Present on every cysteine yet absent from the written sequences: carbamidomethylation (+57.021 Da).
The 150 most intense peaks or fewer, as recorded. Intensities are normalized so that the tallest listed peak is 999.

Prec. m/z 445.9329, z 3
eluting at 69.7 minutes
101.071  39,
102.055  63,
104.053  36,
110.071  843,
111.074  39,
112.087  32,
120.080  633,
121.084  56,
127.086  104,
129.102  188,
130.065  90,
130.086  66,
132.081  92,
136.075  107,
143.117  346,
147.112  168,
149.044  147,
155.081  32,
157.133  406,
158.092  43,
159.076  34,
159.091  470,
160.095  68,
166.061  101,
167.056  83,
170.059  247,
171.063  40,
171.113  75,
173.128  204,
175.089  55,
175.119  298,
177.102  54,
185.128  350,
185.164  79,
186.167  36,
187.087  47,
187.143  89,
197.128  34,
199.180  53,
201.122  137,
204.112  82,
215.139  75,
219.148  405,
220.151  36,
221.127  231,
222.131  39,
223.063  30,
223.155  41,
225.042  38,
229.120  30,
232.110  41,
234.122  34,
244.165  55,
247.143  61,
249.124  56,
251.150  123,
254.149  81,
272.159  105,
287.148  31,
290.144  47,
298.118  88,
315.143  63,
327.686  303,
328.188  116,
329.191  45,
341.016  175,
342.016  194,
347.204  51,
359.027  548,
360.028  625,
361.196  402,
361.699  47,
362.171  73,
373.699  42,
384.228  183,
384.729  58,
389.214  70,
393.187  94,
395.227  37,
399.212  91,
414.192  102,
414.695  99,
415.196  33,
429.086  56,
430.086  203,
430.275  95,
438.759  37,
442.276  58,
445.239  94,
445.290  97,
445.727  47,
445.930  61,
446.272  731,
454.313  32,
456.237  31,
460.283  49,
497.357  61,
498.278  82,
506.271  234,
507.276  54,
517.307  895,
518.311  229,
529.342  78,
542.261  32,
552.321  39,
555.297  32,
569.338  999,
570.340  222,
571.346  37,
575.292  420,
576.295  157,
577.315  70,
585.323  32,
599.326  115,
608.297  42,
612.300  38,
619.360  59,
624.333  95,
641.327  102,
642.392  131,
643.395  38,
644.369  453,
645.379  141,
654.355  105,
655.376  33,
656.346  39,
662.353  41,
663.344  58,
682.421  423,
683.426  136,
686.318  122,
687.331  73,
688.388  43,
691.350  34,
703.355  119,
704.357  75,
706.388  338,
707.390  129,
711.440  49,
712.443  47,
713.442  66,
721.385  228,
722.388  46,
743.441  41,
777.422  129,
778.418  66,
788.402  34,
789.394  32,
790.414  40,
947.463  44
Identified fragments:
  175.119 y1 +R
  347.204 y3 +TA
  460.283 y4 +L
  517.307 y5 +G
  654.355 y6 +H
  327.686 y6++
  384.228 y7++ +I
  498.278 y9++ +LD
  454.313 b4
  569.338 b5 +D
  682.421 b6 +I
  438.759 b8++ +HG
  158.092 y1-NH3
  329.191 y3-H2O
  442.276 y4-H2O
  127.086 b2-NH3++
  219.148 b4-NH3++
  445.930 precursor+++
  254.149 internal GLT-H2O
  272.159 internal GLT
  110.071 imm. H
  112.087 imm. R-NH3
  111.074 imm. H isotope
  328.188 y6++ isotope
  384.729 y7++ isotope
  518.311 y5 isotope
  570.340 b5 isotope
  571.346 b5 2nd isotope
  683.426 b6 isotope
Proposed peptide: RLALDIHGLTAR
Confidence: 99%
Other possibilities: none in contention
Mods: none
Chemical formula: C58H102N20O16
Calculated monoisotopic mass: 1334.7783 Da
Intensity explained: 30%
Cleavages seen: 8 of 11
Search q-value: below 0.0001

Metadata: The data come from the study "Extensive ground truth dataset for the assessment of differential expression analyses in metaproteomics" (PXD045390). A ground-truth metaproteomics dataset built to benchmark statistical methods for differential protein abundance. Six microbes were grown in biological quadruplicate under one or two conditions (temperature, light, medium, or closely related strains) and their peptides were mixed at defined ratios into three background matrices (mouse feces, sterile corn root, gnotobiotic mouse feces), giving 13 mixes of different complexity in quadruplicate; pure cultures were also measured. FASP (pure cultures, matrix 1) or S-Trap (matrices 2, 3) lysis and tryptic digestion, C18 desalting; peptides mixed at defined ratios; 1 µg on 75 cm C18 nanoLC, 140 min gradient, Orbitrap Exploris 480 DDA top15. Digestion of the proteins employed trypsin. Precursors were fragmented using HCD; instrument: Orbitrap Exploris 480.